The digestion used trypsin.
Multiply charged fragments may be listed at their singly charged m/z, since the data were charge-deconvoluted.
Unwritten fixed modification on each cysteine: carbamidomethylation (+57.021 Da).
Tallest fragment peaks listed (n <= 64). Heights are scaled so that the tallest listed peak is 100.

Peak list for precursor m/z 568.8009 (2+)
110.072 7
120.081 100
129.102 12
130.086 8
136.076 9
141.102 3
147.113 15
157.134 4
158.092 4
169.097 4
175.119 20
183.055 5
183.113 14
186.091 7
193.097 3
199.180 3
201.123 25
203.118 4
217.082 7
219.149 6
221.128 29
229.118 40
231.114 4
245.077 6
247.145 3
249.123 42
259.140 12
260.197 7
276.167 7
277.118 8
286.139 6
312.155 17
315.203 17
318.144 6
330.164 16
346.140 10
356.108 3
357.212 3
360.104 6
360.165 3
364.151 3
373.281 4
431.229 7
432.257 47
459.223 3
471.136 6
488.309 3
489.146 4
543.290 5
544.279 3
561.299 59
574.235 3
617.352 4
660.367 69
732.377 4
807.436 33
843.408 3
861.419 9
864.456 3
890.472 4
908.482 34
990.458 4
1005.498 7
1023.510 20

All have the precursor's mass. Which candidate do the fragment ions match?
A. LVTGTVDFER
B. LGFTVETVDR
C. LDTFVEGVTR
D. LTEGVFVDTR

C, peptide LDTFVEGVTR. Matched b and y fragment ions: 2 for A, 2 for B, 10 for C and 4 for D.

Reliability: 99%
Fragment matches: 175.119: y(1); 276.167: y(2); 432.257: y(4); 561.299: y(5); 660.367: y(6); 807.436: y(7); 908.482: y(8); 1023.510: y(9); 229.118: b(2); 330.164: b(3); 158.092: y(1)-NH3; 259.140: y(2)-NH3; 543.290: y(5)-H2O; 890.472: y(8)-H2O; 1005.498: y(9)-H2O; 312.155: b(3)-H2O; 459.223: b(4)-H2O; 201.123: a(2); 217.082: int DT; 219.149: int FV-CO; 221.128: int TF-CO; 231.114: int TF-H2O; 247.145: int FV; 249.123: int TF; 286.139: int VEG; 346.140: int DTF-H2O; 364.151: int DTF; 120.081: imm. F